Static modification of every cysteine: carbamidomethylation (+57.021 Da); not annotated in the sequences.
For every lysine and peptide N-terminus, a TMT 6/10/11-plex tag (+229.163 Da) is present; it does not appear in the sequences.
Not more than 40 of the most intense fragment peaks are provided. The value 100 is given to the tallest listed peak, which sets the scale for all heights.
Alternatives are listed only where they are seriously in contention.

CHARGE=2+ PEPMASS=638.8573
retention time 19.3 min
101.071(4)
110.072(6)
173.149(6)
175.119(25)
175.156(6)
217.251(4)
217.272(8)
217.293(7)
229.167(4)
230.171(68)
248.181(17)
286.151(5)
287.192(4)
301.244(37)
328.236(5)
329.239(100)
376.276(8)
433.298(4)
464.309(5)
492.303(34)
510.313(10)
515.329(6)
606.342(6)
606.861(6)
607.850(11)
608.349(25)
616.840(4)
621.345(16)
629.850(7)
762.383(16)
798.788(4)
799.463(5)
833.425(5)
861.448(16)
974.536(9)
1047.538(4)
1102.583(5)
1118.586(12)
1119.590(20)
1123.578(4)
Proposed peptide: GSTASQ(+0.98)VLQR
Est. probability: 95%
Modifications: deamidation on Q6
Chemical formula: C50[13C]4H94N15[15N]O19
Calculated mass: 1275.6986 Da
Error: +1.2 ppm
Intensity explained: 30%
Cleavages seen: 5 of 9
From protein: Solute carrier family 25 member 3 (Slc25a3, P16036)
Protein's organism: Rattus norvegicus
Measured neutral mass: 1275.700 Da
Residues the ladder does not order: S2-Q6
Ion assignments:
101.071(4) = Q immonium
110.072(6) = unassigned
173.149(6) = unassigned
175.119(25) = y1
175.156(6) = unassigned
217.251(4) = unassigned
217.272(8) = unassigned
217.293(7) = unassigned
229.167(4) = unassigned
230.171(68) = cleaved tag
248.181(17) = unassigned
286.151(5) = y2-NH3
287.192(4) = b1
301.244(37) = unassigned
328.236(5) = unassigned
329.239(100) = unassigned
376.276(8) = unassigned
433.298(4) = unassigned
464.309(5) = unassigned
492.303(34) = unassigned
510.313(10) = unassigned
515.329(6) = y4
606.342(6) = unassigned
606.861(6) = unassigned
607.850(11) = unassigned
608.349(25) = unassigned
616.840(4) = unassigned
621.345(16) = unassigned
629.850(7) = parent-H2O 2+
762.383(16) = b6
798.788(4) = unassigned
799.463(5) = unassigned
833.425(5) = unassigned
861.448(16) = b7
974.536(9) = b8
1047.538(4) = unassigned
1102.583(5) = b9
1118.586(12) = unassigned
1119.590(20) = unassigned
1123.578(4) = unassigned

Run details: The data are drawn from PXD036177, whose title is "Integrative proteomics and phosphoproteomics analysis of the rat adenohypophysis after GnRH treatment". In terms of species, the sample is from Rattus norvegicus. Recorded for this sample: material: adenohypophysis; multiplexed conditions: negative control and GnRH (gonadorelin) treated. The digesting enzyme was trypsin. Spectra were acquired by HCD fragmentation; the instrument was Q Exactive HF.